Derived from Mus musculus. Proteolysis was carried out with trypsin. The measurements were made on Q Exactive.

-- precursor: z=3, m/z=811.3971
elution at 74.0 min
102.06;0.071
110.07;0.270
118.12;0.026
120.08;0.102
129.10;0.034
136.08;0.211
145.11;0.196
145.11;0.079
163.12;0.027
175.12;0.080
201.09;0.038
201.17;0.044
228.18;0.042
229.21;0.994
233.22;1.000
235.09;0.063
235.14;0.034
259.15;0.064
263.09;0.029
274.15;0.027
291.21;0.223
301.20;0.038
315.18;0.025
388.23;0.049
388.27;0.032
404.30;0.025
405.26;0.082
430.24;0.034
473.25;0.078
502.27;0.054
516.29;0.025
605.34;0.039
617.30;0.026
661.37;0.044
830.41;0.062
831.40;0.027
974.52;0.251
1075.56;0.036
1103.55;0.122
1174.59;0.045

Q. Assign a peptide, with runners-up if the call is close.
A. [+144.1021]-NVDK[+144.1021]NDEAEYVC[+45.9877]IAENK[+144.1021] (prob. 99%)

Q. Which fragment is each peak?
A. 291.21: y1, 405.26: y2, 605.34: y4, 259.15: b1, 473.25: b3, 430.24: b5²⁺, 974.52: b6, 1103.55: b7, 1174.59: b8, 388.23: y2-NH3, 516.29: y3-H2O, 1075.56: a7, 502.27: int. DK[+144.1021]N, 617.30: int. DK[+144.1021]ND, 102.06: imm(E), 136.08: imm(Y), 145.11: intact tag

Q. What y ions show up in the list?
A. y1, y2 and y4.